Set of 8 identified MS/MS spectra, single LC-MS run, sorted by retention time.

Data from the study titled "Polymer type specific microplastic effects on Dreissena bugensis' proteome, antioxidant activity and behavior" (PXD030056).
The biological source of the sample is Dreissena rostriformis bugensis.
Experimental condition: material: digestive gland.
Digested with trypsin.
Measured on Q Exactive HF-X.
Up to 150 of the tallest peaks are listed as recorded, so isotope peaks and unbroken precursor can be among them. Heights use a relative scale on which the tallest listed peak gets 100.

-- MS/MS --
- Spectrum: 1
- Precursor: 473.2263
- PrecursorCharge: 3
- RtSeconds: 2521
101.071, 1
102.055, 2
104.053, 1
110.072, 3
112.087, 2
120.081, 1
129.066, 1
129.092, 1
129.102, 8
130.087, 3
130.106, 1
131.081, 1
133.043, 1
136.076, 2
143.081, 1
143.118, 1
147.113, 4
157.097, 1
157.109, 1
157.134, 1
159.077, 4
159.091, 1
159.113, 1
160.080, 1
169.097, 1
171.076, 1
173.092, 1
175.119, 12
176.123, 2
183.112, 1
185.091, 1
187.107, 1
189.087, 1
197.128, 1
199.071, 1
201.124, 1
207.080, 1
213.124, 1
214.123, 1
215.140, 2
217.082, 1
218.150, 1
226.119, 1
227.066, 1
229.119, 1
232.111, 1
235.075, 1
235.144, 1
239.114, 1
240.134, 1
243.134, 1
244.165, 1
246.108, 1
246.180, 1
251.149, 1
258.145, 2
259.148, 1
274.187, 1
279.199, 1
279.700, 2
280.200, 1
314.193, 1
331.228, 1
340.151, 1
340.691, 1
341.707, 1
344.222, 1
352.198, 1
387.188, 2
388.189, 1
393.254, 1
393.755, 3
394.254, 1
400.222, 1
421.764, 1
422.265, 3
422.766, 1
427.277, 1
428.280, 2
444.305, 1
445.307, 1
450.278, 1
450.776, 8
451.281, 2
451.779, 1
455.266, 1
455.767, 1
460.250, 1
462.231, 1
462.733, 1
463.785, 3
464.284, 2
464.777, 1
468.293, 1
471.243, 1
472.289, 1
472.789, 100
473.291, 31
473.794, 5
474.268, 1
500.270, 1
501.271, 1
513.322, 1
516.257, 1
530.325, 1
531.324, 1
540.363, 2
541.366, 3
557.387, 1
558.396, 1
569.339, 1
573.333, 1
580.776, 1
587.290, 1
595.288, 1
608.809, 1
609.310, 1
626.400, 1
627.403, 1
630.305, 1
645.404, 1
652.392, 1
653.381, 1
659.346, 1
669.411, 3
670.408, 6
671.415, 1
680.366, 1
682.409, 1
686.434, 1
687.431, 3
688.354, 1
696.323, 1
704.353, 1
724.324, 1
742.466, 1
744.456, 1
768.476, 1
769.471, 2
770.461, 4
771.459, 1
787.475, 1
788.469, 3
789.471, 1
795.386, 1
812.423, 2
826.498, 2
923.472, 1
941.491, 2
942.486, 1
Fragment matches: 147.113 y1, 218.150 y2, 331.228 y3, 468.293 y4, 569.339 y5, 812.423 y7, 471.243 y8++, 235.075 b2, 129.102 y1-H2O, 130.087 y1-NH3, 201.124 y2-NH3, 680.366 y6-NH3, 340.691 y6-NH3++, 795.386 y7-NH3, 923.472 y8-H2O, 462.231 y8-H2O++, 171.076 b2-CH4SO, 207.080 a2, 101.071 imm Q, 102.055 imm E, 104.053 imm M, 110.072 imm H, 130.106 y1-H2O isotope, 462.733 y8-H2O++ isotope
Assignment: M(+15.99)SEIEDQTHLAK - 0.90
Order not shown by the fragments: M1-S2, E3-I4, D6-Q7

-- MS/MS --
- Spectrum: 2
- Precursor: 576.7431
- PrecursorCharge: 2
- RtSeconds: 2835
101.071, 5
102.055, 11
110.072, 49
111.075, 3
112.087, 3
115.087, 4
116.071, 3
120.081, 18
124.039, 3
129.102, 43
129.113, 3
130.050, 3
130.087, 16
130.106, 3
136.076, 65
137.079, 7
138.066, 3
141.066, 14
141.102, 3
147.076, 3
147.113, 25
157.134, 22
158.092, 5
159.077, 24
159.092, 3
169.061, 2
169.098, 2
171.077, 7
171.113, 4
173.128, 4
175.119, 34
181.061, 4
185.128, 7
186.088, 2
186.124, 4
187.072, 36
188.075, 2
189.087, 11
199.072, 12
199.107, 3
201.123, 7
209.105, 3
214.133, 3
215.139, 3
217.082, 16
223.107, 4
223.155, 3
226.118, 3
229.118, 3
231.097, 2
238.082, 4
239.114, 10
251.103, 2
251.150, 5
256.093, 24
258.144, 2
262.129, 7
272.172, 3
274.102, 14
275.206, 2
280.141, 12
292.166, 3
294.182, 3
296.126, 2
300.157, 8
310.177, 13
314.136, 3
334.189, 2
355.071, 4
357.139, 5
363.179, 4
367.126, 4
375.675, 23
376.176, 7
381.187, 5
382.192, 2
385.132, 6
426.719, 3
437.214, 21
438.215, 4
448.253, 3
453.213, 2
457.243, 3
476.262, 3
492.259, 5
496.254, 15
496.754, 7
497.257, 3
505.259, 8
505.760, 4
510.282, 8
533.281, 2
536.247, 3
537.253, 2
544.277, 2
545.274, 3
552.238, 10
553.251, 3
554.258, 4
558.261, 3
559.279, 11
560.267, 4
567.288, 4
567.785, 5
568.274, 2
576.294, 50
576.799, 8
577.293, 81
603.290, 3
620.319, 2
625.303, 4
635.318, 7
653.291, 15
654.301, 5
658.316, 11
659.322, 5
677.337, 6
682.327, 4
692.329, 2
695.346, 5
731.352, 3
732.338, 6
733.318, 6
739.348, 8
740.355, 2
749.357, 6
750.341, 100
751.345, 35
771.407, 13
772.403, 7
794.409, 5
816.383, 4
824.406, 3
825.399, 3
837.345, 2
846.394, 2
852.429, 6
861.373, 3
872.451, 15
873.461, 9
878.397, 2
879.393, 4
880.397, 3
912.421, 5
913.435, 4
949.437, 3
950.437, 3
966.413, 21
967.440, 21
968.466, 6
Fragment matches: 175.119 y1, 437.214 y3, 552.238 y4, 653.291 y5, 750.341 y6, 375.675 y6++, 879.393 y7, 966.413 y8, 187.072 b2, 274.102 b3, 158.092 y1-NH3, 732.338 y6-H2O, 733.318 y6-NH3, 861.373 y7-H2O, 169.061 b2-H2O, 256.093 b3-H2O, 385.132 b4-H2O, 159.077 a2, 296.126 SEP-H2O internal, 314.136 SEP internal, 102.055 imm E, 112.087 imm R-NH3, 120.081 imm F, 129.113 imm R, 188.075 b2 isotope, 376.176 y6++ isotope, 438.215 y3 isotope, 751.345 y6 isotope, 880.397 y7 isotope
Assignment: GESEPTDFDR - 0.99
Order not shown by the fragments: G1-E2, F8-D9

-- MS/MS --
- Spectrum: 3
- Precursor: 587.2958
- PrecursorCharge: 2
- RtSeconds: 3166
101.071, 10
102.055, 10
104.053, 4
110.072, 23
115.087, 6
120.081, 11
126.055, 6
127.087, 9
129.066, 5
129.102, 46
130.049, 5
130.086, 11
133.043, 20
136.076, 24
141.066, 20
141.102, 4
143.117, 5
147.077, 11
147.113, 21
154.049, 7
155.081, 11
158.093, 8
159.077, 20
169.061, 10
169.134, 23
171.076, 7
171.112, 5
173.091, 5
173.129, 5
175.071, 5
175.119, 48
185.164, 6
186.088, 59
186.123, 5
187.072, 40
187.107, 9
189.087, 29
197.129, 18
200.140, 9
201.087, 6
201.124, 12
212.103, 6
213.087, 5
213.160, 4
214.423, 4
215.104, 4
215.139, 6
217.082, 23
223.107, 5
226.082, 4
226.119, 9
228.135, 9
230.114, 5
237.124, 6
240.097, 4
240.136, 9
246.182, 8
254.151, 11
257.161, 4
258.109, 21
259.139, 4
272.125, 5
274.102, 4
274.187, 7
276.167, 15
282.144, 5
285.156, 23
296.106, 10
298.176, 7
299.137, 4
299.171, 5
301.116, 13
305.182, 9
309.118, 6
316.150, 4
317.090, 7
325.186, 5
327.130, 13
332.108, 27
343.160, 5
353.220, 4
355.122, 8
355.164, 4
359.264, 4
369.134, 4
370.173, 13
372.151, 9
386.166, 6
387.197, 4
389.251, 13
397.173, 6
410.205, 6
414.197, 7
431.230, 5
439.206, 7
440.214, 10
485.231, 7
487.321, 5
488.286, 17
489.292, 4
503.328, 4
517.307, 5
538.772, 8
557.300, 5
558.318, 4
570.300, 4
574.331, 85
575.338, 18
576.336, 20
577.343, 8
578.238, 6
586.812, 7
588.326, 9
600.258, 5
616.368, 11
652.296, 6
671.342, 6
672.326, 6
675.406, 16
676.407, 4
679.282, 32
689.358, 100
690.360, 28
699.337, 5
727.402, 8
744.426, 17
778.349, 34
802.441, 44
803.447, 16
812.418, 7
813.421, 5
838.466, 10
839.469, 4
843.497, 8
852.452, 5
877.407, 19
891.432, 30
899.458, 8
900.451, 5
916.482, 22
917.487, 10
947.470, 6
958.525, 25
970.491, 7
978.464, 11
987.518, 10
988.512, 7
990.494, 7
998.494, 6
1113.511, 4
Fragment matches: 175.119 y1, 276.167 y2, 389.251 y3, 517.307 y4, 574.331 y5, 689.358 y6, 802.441 y7, 916.482 y8, 987.518 y9, 187.072 b2, 258.109 b3, 372.151 b4, 485.231 b5, 600.258 b6, 158.093 y1-NH3, 259.139 y2-NH3, 557.300 y5-NH3, 671.342 y6-H2O, 672.326 y6-NH3, 899.458 y8-NH3, 970.491 y9-NH3, 169.061 b2-H2O, 240.097 b3-H2O, 355.122 b4-NH3, 159.077 a2, 230.114 a3, 299.171 ANL internal, 301.116 DAN internal, 343.160 NLD internal, 414.197 DANL internal, 101.071 imm Q, 575.338 y5 isotope, 690.360 y6 isotope, 803.447 y7 isotope, 917.487 y8 isotope
Assignment: ADANLDGQITR - 0.99
Order not shown by the fragments: A1-D2
Further peaks fit a co-eluting peptide: SSC(+57.02)YVGTIGTK (2+), giving 147.113 y1, 175.071 b2, 305.182 y3, 576.336 y6, 675.406 y7, 838.466 y8, 998.494 y9

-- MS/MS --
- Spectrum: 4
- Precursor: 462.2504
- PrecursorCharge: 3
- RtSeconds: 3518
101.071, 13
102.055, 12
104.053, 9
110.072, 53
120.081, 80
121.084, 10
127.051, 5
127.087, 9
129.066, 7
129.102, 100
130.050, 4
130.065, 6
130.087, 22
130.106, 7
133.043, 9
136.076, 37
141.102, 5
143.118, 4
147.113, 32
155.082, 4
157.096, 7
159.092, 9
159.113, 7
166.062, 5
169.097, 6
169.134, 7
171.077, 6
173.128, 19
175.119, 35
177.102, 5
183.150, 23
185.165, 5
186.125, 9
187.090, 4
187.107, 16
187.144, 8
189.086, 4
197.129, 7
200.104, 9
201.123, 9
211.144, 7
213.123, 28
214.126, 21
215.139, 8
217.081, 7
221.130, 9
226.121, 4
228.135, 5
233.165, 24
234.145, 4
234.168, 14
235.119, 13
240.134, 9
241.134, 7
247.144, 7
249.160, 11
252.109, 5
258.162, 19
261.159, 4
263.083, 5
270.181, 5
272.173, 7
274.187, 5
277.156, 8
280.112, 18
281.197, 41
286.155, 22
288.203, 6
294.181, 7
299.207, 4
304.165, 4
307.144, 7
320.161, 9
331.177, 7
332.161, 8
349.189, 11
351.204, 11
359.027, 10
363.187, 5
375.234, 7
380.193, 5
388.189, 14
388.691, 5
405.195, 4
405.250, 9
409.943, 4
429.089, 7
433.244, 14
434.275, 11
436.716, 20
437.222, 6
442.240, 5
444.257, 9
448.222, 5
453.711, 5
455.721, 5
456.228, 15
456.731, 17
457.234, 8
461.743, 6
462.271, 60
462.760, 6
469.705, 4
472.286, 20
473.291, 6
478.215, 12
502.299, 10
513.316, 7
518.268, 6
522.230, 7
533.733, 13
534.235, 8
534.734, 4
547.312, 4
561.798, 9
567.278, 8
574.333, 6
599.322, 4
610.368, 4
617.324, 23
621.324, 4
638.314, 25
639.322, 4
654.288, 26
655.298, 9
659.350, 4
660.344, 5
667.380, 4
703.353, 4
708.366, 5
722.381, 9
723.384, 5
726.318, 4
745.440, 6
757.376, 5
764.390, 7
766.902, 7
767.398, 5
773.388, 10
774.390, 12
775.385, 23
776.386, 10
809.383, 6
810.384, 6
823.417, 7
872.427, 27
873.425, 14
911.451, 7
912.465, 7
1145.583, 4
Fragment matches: 147.113 y1, 294.181 y2, 351.204 y3, 567.278 y5, 638.314 y6, 388.189 y7++, 872.427 y8, 436.716 y8++, 513.316 b4, 610.368 b5, 129.102 y1-H2O, 130.087 y1-NH3, 277.156 y2-NH3, 448.222 y4-H2O, 211.144 b2-NH3, 522.230 PHATD internal, 110.072 imm H, 120.081 imm F, 159.092 imm W, 121.084 imm F isotope, 388.691 y7++ isotope, 437.222 y8++ isotope, 639.322 y6 isotope, 873.425 y8 isotope
Assignment: KVWVPHATDGFK - 0.99
Order not shown by the fragments: K1-V4, T8-D9

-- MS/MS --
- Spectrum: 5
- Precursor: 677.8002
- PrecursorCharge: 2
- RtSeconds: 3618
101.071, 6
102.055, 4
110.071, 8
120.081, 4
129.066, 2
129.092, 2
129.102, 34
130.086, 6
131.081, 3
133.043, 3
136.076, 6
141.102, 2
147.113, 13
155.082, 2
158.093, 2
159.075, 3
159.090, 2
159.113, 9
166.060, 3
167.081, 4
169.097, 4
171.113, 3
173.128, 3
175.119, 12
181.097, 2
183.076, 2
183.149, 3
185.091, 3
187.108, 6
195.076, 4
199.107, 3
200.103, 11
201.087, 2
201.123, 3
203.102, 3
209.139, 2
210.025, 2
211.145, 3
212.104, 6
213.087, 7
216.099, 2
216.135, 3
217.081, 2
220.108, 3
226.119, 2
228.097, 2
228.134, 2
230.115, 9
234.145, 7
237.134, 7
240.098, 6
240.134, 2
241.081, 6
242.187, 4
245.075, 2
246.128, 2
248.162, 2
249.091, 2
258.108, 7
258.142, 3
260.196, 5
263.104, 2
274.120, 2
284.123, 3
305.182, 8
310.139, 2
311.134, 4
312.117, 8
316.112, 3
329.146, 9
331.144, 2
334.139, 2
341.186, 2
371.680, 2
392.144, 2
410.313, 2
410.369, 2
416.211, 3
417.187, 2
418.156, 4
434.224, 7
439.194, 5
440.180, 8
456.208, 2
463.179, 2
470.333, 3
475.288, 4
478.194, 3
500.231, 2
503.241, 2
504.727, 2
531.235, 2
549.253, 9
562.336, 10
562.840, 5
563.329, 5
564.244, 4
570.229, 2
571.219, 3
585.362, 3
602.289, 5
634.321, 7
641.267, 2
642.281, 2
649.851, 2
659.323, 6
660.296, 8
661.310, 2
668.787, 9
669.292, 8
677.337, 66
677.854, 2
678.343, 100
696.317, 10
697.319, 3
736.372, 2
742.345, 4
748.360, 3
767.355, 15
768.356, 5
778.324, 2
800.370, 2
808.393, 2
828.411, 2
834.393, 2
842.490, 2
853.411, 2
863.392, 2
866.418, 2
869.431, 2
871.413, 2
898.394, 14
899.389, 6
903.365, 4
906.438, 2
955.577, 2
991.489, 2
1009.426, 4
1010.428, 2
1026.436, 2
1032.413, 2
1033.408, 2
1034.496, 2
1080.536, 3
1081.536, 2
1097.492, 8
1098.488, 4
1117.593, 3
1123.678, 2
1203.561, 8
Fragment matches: 147.113 y1, 234.145 y2, 305.182 y3, 434.224 y4, 549.253 y5, 696.317 y6, 767.355 y7, 898.394 y8, 1097.492 y10, 258.108 b2, 329.146 b3, 129.102 y1-H2O, 130.086 y1-NH3, 216.135 y2-H2O, 416.211 y4-H2O, 1009.426 y9-NH3, 504.727 y9-H2O++, 240.098 b2-H2O, 241.081 b2-NH3, 311.134 b3-H2O, 312.117 b3-NH3, 439.194 b4-H2O, 440.180 b4-NH3, 570.229 b5-H2O, 571.219 b5-NH3, 641.267 b6-H2O, 903.365 b8-H2O, 1032.413 b9-H2O, 101.071 a1, 230.115 a2, 131.081 AS-CO internal, 159.075 AS internal, 183.076 EA-H2O internal, 200.103 AQ internal, 201.087 EA internal, 217.081 DE-CO internal, 245.075 DE internal, 263.104 FD internal, 316.112 DEA internal, 331.144 AQM internal, 334.139 AFD internal, 392.144 FDE internal, 463.179 AFDE internal, 102.055 imm E, 120.081 imm F, 697.319 y6 isotope, 768.356 y7 isotope, 899.389 y8 isotope, 1010.428 y9-NH3 isotope, 1033.408 b9-H2O isotope, 1098.488 y10 isotope
Assignment: QEAQMAFDEASK - 0.99
Order not shown by the fragments: Q1-E2

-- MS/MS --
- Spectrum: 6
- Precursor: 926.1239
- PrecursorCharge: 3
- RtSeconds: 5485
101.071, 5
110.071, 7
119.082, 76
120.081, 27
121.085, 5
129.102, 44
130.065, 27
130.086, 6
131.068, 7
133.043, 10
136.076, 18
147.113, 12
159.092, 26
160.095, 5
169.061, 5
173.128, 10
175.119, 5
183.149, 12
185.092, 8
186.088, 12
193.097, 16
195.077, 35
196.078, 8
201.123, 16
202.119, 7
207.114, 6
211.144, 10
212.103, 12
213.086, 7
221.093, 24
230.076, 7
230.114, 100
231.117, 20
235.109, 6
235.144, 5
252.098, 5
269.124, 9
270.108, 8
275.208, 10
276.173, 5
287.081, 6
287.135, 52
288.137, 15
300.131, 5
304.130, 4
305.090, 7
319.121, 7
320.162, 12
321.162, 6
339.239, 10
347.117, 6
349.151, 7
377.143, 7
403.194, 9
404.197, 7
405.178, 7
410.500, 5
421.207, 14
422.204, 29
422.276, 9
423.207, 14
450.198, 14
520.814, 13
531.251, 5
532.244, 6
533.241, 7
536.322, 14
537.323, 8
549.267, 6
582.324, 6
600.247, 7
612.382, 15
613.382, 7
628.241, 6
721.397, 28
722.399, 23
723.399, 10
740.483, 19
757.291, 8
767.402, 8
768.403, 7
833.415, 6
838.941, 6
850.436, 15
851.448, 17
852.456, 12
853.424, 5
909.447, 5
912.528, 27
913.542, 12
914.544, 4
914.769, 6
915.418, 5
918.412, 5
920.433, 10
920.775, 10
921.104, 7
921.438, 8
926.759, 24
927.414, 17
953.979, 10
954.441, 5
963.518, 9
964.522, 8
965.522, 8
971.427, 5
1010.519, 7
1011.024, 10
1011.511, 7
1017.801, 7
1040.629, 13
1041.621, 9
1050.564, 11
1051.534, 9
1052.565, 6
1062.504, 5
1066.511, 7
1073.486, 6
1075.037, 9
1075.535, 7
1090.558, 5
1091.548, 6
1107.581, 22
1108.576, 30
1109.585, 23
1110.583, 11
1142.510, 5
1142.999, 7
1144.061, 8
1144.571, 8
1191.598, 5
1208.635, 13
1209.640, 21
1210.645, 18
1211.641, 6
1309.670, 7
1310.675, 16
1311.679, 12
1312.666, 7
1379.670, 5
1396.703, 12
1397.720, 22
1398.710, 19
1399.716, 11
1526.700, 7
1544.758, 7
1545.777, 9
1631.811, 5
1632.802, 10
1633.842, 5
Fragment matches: 175.119 y1, 612.382 y6, 740.483 y7, 912.528 y9, 1040.629 y10, 520.814 y10++, 838.941 y16++, 953.979 y18++, 1010.519 y19++, 1075.037 y20++, 230.076 b2, 377.143 b3, 628.241 b5, 757.291 b6, 971.427 b8, 1191.598 y22-H2O++, 349.151 a3, 600.247 a5, 920.433 prec-NH3+++, 110.071 imm H, 120.081 imm F, 121.085 imm F isotope, 613.382 y6 isotope, 920.775 prec-NH3+++ isotope, 921.104 prec-NH3+++ 2nd isotope, 921.438 prec-NH3+++ 3rd isotope, 1011.024 y19++ isotope, 1075.535 y20++ isotope
Assignment: NDFNHELTEFGMDSVKGDKPVVAAR - 0.90
Order not shown by the fragments: N1-D2, N4-H5, F10-V15, G17-D18, P20-A24

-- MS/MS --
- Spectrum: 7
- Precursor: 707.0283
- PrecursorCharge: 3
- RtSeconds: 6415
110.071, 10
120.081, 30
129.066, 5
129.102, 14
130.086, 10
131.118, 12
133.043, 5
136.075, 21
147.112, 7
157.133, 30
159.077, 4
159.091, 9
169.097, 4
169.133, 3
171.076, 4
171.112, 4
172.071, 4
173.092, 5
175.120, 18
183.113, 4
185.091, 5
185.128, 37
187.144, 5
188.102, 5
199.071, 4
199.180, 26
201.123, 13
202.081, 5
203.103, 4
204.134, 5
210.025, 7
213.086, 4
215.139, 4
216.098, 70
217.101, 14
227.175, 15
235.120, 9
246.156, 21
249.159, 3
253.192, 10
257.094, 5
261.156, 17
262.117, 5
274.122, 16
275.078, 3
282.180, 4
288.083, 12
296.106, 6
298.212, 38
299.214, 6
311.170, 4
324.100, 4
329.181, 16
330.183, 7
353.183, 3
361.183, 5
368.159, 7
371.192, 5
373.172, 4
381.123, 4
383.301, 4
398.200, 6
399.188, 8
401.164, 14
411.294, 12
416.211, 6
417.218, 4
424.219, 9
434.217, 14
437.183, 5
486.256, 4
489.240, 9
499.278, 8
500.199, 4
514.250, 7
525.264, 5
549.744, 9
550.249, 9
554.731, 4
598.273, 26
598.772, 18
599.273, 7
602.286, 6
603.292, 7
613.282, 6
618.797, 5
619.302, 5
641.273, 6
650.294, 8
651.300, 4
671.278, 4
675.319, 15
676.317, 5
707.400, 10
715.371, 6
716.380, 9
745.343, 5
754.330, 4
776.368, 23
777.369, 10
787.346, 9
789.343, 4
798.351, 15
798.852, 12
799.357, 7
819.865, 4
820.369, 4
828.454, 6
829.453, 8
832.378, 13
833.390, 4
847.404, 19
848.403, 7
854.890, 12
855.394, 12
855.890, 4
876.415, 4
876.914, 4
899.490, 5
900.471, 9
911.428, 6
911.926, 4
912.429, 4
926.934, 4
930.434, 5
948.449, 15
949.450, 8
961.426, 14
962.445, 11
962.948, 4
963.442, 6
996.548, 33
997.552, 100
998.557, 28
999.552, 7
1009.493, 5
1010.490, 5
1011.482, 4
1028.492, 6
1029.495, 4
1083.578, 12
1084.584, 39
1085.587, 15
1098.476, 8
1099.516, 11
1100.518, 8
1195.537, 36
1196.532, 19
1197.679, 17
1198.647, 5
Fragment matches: 147.112 y1, 204.134 y2, 261.156 y3, 424.219 y4, 525.264 y5, 745.343 y7, 373.172 y7++, 832.378 y8, 961.426 y9, 1098.476 y10, 549.744 y10++, 1195.537 y11, 598.273 y11++, 798.351 y15++, 854.890 y16++, 911.428 y17++, 185.128 b2, 298.212 b3, 411.294 b4, 716.380 b14++, 129.102 y1-H2O, 130.086 y1-NH3, 789.343 y15-H2O++, 157.133 a2, 383.301 a4, 288.083 GDD internal, 401.164 IGDD internal, 671.278 PHESGY internal, 110.071 imm H, 136.075 imm Y, 299.214 b3 isotope, 550.249 y10++ isotope, 598.772 y11++ isotope, 599.273 y11++ 2nd isotope, 798.852 y15++ isotope, 799.357 y15++ 2nd isotope, 855.394 y16++ isotope, 855.890 y16++ 2nd isotope, 911.926 y17++ isotope, 912.429 y17++ 2nd isotope, 1196.532 y11 isotope
Assignment: ALILIGDDLPHESGYTYGGK - 0.99
Order not shown by the fragments: A1-L2, G6-L9

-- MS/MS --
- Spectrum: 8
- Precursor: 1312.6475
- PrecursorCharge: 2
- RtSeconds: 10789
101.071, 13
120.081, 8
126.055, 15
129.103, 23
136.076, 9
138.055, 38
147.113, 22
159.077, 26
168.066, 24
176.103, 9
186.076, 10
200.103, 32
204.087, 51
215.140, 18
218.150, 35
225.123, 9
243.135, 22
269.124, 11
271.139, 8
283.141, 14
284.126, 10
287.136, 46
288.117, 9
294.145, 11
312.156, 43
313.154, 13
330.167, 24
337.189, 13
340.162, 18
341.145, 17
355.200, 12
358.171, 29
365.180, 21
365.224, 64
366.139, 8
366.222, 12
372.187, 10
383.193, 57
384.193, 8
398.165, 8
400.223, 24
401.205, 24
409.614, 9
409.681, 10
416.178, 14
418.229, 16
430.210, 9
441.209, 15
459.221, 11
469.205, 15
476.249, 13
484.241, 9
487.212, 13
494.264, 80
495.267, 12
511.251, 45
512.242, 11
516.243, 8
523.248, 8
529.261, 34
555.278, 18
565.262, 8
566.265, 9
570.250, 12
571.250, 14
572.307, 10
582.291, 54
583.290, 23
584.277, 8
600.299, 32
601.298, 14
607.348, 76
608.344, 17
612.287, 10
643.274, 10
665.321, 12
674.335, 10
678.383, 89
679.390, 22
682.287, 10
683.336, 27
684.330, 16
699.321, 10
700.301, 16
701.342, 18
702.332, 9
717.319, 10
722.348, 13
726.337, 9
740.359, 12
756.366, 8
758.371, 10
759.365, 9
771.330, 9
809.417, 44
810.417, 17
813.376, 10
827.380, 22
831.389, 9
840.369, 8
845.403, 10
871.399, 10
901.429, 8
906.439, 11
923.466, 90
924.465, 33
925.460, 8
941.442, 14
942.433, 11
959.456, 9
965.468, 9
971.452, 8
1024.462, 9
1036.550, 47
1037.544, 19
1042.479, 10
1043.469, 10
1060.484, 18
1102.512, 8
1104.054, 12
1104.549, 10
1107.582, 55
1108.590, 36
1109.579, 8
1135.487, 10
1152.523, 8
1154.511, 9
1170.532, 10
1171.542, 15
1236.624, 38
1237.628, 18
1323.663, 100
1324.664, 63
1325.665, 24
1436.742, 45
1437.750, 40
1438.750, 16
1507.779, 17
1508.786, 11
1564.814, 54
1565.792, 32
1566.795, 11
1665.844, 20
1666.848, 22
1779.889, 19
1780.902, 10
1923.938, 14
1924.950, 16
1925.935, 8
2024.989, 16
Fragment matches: 147.113 y1, 218.150 y2, 365.224 y3, 494.264 y4, 607.348 y5, 678.383 y6, 809.417 y7, 923.466 y8, 1036.550 y9, 1107.582 y10, 1236.624 y11, 1323.663 y12, 1436.742 y13, 1507.779 y14, 1564.814 y15, 1665.844 y16, 1779.889 y17, 1923.938 y19, 2024.989 y20, 243.135 b2, 330.167 b3, 401.205 b4, 529.261 b5, 600.299 b6, 701.342 b7, 758.371 b8, 845.403 b9, 959.456 b10, 1060.484 b11, 129.103 y1-H2O, 476.249 y4-H2O, 906.439 y8-NH3, 1104.054 y22-NH3++, 225.123 b2-H2O, 312.156 b3-H2O, 383.193 b4-H2O, 511.251 b5-H2O, 512.242 b5-NH3, 582.291 b6-H2O, 683.336 b7-H2O, 684.330 b7-NH3, 740.359 b8-H2O, 827.380 b9-H2O, 941.442 b10-H2O, 942.433 b10-NH3, 1042.479 b11-H2O, 1043.469 b11-NH3, 1170.532 b13-H2O, 1171.542 b13-NH3, 215.140 a2, 572.307 a6, 159.077 SA internal, 200.103 AQ internal, 269.124 SAQ-H2O internal, 271.139 AQA internal, 287.136 SAQ internal, 288.117 SEA internal, 358.171 SAQA internal, 372.187 AQAT internal, 430.210 ALNM internal, 101.071 imm Q, 120.081 imm F, 384.193 b4-H2O isotope, 495.267 y4 isotope, 583.290 b6-H2O isotope, 601.298 b6 isotope, 679.390 y6 isotope, 810.417 y7 isotope, 924.465 y8 isotope, 925.460 y8 2nd isotope, 1037.544 y9 isotope, 1104.549 y22-NH3++ isotope, 1108.590 y10 isotope, 1237.628 y11 isotope, 1324.664 y12 isotope, 1325.665 y12 2nd isotope, 1437.750 y13 isotope, 1438.750 y13 2nd isotope, 1508.786 y14 isotope, 1666.848 y16 isotope, 1780.902 y17 isotope, 1924.950 y19 isotope
Assignment: ELSAQATGSNTGALSEALNMALEFAK - 0.99
Order not shown by the fragments: E1-L2